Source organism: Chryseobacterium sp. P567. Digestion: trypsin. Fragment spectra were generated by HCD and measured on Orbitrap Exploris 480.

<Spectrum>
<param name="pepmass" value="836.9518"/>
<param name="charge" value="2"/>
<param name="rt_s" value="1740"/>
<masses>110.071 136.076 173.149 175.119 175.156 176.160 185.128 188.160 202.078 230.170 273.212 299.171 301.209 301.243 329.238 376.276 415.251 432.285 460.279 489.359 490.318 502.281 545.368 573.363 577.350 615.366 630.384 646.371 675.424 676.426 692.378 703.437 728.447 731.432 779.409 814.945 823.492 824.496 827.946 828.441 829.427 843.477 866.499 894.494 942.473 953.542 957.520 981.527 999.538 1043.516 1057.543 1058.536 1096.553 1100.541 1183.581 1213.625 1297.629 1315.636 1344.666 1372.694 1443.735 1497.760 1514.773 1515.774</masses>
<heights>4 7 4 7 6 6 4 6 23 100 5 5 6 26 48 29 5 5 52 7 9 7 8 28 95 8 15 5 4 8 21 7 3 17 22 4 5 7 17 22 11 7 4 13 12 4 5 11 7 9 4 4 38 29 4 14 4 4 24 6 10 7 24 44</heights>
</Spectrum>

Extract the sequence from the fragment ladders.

In neutral form, the 2+ precursor at m/z 836.9518 has a mass of 1671.889 Da.

From a start of water plus a proton (19.018), the y ions read from the C-terminal end:
y1 376.276: +357.258 = K(+229.16)
y2 490.318: +114.042 = N
y3 577.350: +87.032 = S
y4 692.378: +115.028 = perhaps D
y5 779.409: +87.031 = S
y6 942.473: +163.064 = Y
y7 1043.516: +101.043 = T
y8 1100.541: +57.025 = G
y9 1213.625: +113.084 = L/I
y10 1344.666: +131.041 = M
The whole peptide (MH+) lies 328.23 above the last y ion, matching V with the terminal +229.16

b series, read from the N-terminus, beginning at a proton (1.007):
b1 329.238: +328.231 = V with the terminal +229.16
b2 460.279: +131.041 = M
b3 573.363: +113.084 = L/I
b4 630.384: +57.021 = G
b5 731.432: +101.048 = T
b6 894.494: +163.062 = Y
b7 981.527: +87.033 = S
b8 1096.553: +115.026 = perhaps D
b9 1183.581: +87.028 = S
b10 1297.629: +114.048 = N
From the final b ion to the whole peptide (MH+ minus water): 357.26 = K(+229.16)

Result: [TMT6plex]-VMLGTYS<gap 115.026>SNK[TMT6plex], incomplete where a mass is shown. L is written for L/I.

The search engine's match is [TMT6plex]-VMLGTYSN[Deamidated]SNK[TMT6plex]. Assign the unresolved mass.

Gap 115.026 -> N[Deamidated] (115.027)
The whole peptide comes to 1671.891 Da, against 1671.889 measured.

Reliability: 0.99
Fragment matches: Imm-Y 136.08, tag ion 230.17, a1 301.24, b1 329.24, y1 376.28, a2 432.29, b2 460.28, y2 490.32, a3 545.37, b3 573.36, y3 577.35, b4 630.38, y4 692.38, a5 703.44, b5 731.43, y5 779.41, p-H2O 2+ 827.95, p-NH3 2+ 828.44, a6 866.50, b6 894.49, y6 942.47, b7 981.53, y7 1043.52, b8 1096.55, y8 1100.54, b9 1183.58, y9 1213.63, b10 1297.63, y10 1344.67